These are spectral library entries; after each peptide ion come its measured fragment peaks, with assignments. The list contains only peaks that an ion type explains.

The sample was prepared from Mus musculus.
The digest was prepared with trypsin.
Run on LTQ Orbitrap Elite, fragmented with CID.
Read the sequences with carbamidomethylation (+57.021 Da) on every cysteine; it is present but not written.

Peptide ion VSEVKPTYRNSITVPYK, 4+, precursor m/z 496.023
peak(159.113, 3)[a2]  peak(187.108, 7)[b2]  peak(201.123, 1)[SI internal]  peak(204.118, 2)[y3++]  peak(215.139, 1)[IT internal]  peak(298.140, 2)[b3-H2O]  peak(304.176, 2)[y5++]  peak(407.229, 23)[y3]
peak(415.219, 2)[b4]  peak(421.223, 3)[b11+++]  peak(458.917, 5)[b12+++]  peak(480.261, 3)[y12+++]  peak(506.297, 5)[y4]  peak(522.955, 1)[y13+++]  peak(555.982, 9)[y14+++]  peak(598.996, 64)[y15+++]
peak(599.330, 80)[y15+++ iso1]  peak(607.345, 34)[y5]  peak(628.007, 100)[y16+++]  peak(631.332, 40)[b11++]  peak(687.871, 9)[b12++]  peak(719.886, 4)[y12++]  peak(720.386, 5)[y12++ iso1]  peak(729.391, 11)[b13-H2O++]
peak(738.396, 10)[b13++]  peak(778.929, 1)[b14-H2O++]  peak(787.930, 4)[b14++]
Estimated confidence: 99%